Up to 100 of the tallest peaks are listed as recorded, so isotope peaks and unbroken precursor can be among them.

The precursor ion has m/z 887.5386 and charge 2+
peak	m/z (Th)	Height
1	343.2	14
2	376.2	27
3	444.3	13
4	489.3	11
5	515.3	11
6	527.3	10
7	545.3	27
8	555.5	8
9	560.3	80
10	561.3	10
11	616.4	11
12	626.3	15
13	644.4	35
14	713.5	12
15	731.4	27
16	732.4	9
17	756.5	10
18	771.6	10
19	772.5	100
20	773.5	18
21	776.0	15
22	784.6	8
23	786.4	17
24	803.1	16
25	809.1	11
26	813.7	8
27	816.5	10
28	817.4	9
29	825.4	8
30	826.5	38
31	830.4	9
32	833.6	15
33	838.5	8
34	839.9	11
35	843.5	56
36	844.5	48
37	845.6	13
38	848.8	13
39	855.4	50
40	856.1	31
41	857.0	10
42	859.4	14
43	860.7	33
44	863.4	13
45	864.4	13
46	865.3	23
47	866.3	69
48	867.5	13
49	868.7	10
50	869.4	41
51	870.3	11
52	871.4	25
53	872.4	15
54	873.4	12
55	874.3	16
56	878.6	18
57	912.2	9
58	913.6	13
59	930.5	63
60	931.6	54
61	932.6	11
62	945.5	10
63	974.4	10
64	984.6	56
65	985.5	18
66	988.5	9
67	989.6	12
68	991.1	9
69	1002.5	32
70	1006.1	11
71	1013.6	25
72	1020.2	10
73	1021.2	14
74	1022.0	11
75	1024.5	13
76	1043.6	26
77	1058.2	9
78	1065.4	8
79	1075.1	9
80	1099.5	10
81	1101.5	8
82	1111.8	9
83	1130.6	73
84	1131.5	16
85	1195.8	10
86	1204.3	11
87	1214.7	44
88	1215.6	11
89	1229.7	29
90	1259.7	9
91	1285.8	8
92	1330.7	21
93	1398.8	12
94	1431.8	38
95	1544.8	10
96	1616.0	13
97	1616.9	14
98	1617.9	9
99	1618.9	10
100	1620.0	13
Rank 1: [+229.1629]-ITTVSLSAPDALK[+229.1629]
Match confidence: very high
Other contenders: none found
Modified residues: a TMT 6/10/11-plex tag on the N-terminus and a TMT 6/10/11-plex tag on K13
Molecular formula: C74[13C]8H142N16[15N]2O24
Monoisotopic mass: 1773.0653 Da
Precursor error: -1.5 ppm
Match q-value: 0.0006
Protein: Sortilin-related receptor (Sorl1, O88307)
Species: Mus musculus
Observed mass: 1773.063 Da
Peak annotations: b1 343.2, y1 376.2, b2 444.3, y2 489.3, b3-H2O 527.3, b3 545.3, y3 560.3, y3 iso1 561.3, a4 616.4, b4-H2O 626.3, b4 644.4, b5-H2O 713.5, b5 731.4, b5 iso1 732.4, y5 772.5, y5 iso1 773.5, b6-H2O 826.5, y6 843.5, precursor-H2O 2+ 878.6, b7-H2O 913.6, y7 930.5, b8-H2O 984.6, b8-H2O iso1 985.5, b8 1002.5, y8 1043.6, y9 1130.6, y9 iso1 1131.5, b10 1214.7, b10 iso1 1215.6, y10 1229.7, b11 1285.8, y11 1330.7, b12 1398.8, y12 1431.8

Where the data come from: Species of origin: Mus musculus. Peptides were generated by digestion with trypsin. Mass spectrometer: Orbitrap Fusion Lumos. Fragmentation method: CID. Expect fragment mass errors of up to 0.5 m/z.